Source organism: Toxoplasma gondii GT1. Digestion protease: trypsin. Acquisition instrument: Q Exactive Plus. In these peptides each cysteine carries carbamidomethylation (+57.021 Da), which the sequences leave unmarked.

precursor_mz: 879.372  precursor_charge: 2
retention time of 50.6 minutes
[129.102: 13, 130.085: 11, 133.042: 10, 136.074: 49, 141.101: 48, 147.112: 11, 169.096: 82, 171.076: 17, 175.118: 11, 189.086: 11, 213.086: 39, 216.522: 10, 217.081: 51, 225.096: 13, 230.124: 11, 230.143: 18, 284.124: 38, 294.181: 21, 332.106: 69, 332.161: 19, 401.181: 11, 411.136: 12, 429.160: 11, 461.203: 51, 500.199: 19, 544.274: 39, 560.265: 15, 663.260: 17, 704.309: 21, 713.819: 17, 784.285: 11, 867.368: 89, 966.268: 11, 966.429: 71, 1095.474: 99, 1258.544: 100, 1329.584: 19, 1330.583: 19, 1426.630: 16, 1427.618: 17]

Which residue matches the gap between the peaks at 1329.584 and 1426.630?
The spacing of 97.046 matches proline (P), whose residue mass is 97.053.

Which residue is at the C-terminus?
K (lysine).

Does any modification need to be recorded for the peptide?
No reportable modification.

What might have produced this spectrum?
TDDPAYEVYCSYFK
Conf.: 99%
Runners-up: none

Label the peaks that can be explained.
129.102,y1-H2O
130.085,y1-NH3
133.042,imm C(cam)
136.074,imm Y
141.101,int. PA-CO
147.112,y1
169.096,int. PA
189.086,a2
213.086,int. DP
217.081,b2
284.124,int. DPA
294.181,y2
332.106,b3
332.161,int. PAY
429.160,b4
461.203,int. PAYE
500.199,b5
544.274,y4
663.260,b6
704.309,y5
713.819,y11²⁺
867.368,y6
966.429,y7
1095.474,y8
1258.544,y9
1329.584,y10
1330.583,y10+i
1426.630,y11